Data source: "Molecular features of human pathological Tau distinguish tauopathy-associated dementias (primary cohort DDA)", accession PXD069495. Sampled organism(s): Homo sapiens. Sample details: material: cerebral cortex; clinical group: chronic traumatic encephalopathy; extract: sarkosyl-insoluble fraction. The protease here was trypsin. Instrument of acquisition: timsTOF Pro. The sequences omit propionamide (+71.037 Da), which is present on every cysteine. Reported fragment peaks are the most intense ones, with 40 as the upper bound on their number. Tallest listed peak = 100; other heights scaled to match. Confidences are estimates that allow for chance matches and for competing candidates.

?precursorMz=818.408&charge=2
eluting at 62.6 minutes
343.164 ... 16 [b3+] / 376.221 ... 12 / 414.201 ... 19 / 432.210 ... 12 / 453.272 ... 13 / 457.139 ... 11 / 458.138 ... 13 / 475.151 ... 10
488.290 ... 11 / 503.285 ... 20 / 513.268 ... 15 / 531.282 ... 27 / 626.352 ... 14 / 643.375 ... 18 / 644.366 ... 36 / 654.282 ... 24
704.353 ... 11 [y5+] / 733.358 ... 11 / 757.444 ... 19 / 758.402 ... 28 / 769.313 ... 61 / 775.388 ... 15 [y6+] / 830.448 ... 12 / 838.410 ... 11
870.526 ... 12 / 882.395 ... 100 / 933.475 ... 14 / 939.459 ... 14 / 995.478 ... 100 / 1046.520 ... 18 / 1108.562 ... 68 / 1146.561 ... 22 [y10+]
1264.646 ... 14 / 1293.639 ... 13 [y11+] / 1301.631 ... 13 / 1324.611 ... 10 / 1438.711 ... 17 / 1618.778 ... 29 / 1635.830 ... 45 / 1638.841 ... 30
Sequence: DQVFGSNLANLCQR
Probability correct: 0.90
Alternative assignments: none
Modifications: only the fixed ones | Formula: C68H110N22O23S | Cleavages seen: 4 of 13 | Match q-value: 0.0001 | Protein match: Rho GTPase-activating protein 12 (ARHGAP12, Q8IWW6) | Protein positions: 651-664 | Precursor neutral mass: 1634.801 Da | Residues whose order the peaks leave open: D1-V3, G5-L8, N10-R14